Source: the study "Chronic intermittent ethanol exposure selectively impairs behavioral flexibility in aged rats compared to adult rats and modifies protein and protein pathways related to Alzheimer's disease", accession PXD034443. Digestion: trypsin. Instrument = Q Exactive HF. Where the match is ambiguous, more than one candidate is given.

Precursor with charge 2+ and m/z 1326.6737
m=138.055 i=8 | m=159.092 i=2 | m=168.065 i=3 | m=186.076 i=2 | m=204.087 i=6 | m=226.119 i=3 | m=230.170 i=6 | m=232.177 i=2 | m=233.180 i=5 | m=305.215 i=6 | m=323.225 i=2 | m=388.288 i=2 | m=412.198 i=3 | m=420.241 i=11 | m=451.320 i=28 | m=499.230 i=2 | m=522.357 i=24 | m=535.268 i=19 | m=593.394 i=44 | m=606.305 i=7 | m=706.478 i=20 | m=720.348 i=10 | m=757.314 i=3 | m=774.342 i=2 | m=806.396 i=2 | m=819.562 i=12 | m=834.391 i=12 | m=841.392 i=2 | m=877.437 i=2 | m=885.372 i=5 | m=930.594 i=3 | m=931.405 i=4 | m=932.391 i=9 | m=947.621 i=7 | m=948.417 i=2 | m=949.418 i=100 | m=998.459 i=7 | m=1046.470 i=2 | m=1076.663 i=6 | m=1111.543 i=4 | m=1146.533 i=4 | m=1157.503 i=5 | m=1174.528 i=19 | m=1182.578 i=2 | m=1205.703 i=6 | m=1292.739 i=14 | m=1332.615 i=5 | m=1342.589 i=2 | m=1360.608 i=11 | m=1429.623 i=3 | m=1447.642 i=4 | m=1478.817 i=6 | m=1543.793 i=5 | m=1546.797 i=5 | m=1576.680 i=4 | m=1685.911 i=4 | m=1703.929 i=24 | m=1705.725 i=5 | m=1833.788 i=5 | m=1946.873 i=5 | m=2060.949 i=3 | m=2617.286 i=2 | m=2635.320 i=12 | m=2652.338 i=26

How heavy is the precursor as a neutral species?
2651.333 Da = 2 × (m/z − 1.00728).

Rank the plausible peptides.
1. [+304.2071]-DDANNDPQWSEEQLIAAK[+304.2071] 0.99

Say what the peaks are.
m/z 159.09: imm(W)
m/z 226.12: int. PQ
m/z 305.22: intact tag
m/z 412.20: int. PQW
m/z 420.24: b1
m/z 451.32: y1
m/z 499.23: int. PQWS
m/z 522.36: y2
m/z 535.27: b2
m/z 593.39: y3
m/z 606.31: b3
m/z 706.48: y4
m/z 720.35: b4
m/z 757.31: int. PQWSEE
m/z 806.40: a5
m/z 819.56: y5
m/z 834.39: b5
m/z 930.59: y6-NH3
m/z 931.41: b6-H2O
m/z 932.39: b6-NH3
m/z 947.62: y6
m/z 949.42: b6
m/z 1046.47: b7
m/z 1076.66: y7
m/z 1146.53: a8
m/z 1157.50: b8-NH3
m/z 1174.53: b8
m/z 1205.70: y8
m/z 1292.74: y9
m/z 1332.62: a9
m/z 1342.59: b9-H2O
m/z 1360.61: b9
m/z 1429.62: b10-H2O
m/z 1447.64: b10
m/z 1478.82: y10
m/z 1576.68: b11
m/z 1685.91: y12-H2O
m/z 1703.93: y12
m/z 1705.73: b12
m/z 1833.79: b13
m/z 1946.87: b14
m/z 2652.34: prec